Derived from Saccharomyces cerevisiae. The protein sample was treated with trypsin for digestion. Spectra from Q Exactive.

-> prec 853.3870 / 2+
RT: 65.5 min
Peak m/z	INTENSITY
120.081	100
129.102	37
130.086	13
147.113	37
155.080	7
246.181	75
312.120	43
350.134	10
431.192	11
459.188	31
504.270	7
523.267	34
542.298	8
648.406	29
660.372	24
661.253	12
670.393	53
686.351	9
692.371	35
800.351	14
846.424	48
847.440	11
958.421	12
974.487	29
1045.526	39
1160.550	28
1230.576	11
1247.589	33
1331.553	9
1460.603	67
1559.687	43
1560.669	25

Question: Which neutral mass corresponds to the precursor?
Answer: Applying (m/z − 1.00728) × 2 yields 1704.759 Da.

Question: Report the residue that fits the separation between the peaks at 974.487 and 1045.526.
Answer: Gap of 71.039 observed, consistent with residue mass 71.037 for alanine (A).

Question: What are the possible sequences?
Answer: [Gln->pyro-Glu]-QAEFSDAQGEREEVK - secure, 99%

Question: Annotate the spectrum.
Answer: 120.08 = Imm-F, 129.10 = y1-H2O, 130.09 = y1-NH3, 147.11 = y1, 155.08 = a2, 246.18 = y2, 312.12 = b3, 350.13 = int FSD, 431.19 = a4, 459.19 = b4, 504.27 = y4, 523.27 = y9++, 660.37 = y5, 661.25 = b6, 846.42 = y7, 974.49 = y8, 1045.53 = y9, 1160.55 = y10, 1230.58 = y11-NH3, 1247.59 = y11, 1331.55 = b12, 1460.60 = b13, 1559.69 = b14